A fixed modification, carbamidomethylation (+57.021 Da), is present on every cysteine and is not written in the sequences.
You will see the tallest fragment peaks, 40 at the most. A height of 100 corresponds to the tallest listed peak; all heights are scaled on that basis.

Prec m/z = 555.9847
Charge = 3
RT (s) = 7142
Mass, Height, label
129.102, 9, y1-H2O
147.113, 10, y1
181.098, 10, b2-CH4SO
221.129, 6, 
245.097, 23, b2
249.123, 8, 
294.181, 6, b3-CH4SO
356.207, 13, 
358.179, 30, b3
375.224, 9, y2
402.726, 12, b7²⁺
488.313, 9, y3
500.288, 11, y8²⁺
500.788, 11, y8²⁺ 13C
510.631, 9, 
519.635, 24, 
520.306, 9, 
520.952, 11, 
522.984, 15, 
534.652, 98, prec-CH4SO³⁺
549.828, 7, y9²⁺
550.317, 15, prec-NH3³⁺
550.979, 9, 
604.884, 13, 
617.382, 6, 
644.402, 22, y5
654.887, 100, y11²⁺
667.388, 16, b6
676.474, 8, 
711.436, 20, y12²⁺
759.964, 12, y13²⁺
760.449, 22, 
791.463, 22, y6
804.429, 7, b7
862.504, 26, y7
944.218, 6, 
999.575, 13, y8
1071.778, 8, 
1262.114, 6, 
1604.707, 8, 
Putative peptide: M(+15.99)PLPLVHAFGVLK(+100.02)K - 99%
Mods: oxidation on M1 and succinylation on K13
Calculated monoisotopic mass: 1664.9324 Da
Precursor error: -0.1 ppm
Explained intensity: 73%
Cleavages seen: 11 of 13
From protein: Fumarate hydratase, mitochondrial (FUM1, P08417)
Position in protein: 66-79
Organism: Saccharomyces cerevisiae
Neutral mass: 1664.932 Da
Order not fixed by the main ion series: P4-L5, G10-V11

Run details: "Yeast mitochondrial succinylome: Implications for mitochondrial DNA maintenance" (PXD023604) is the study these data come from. Organism(s): Saccharomyces cerevisiae. Sample conditions: material: mitochondria (mitoplasts); genotype: wild type; extract: anti-succinyllysine enrichment. The protease used was trypsin. Acquisition: HCD on LTQ Orbitrap Elite.